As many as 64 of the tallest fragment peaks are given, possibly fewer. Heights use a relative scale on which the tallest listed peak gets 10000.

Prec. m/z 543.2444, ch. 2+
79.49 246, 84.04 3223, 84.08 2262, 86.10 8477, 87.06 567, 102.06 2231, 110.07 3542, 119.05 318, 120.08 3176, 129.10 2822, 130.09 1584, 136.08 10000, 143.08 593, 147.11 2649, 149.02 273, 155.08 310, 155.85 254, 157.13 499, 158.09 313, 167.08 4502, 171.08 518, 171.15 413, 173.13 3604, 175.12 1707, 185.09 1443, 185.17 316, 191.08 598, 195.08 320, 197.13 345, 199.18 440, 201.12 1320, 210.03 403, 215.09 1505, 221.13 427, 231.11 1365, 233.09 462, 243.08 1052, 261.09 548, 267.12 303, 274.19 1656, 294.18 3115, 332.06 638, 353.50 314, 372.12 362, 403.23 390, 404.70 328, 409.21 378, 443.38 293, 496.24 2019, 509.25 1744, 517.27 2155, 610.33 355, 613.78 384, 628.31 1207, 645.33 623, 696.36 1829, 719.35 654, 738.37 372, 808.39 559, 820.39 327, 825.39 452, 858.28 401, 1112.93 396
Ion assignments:
y1: 147.11
y2: 294.18
y3: 409.21
y4: 496.24
y6: 696.36
y7: 825.39
b2: 261.09
y1-H2O: 129.10
y1-NH3: 130.09
b2-H2O: 243.08
b3-H2O: 372.12
a1: 102.06
a2: 233.09
immonium E-H2O: 84.04
immonium K-NH3: 84.08
immonium L/I: 86.10
immonium F: 120.08
Candidates, best first:
1) EMESLSDFK, probability 99%
PTMs: none | Calculated mass: 1084.4747 Da | Precursor error: -0.4 ppm | Backbone bonds with an ion: 6 of 8 | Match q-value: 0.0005
Probable second peptide in the scan: QFYQNEVR (2+, m/z 542.26): y1 175.12, y2 274.19, y3 403.23, y4 517.27, y5 645.33, y6 808.39

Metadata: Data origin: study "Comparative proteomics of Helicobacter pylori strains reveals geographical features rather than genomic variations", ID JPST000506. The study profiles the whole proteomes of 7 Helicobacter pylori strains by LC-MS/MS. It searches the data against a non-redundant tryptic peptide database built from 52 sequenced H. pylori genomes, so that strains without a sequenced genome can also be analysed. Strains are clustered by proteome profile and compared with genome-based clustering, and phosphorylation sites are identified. Cleavage enzyme: trypsin.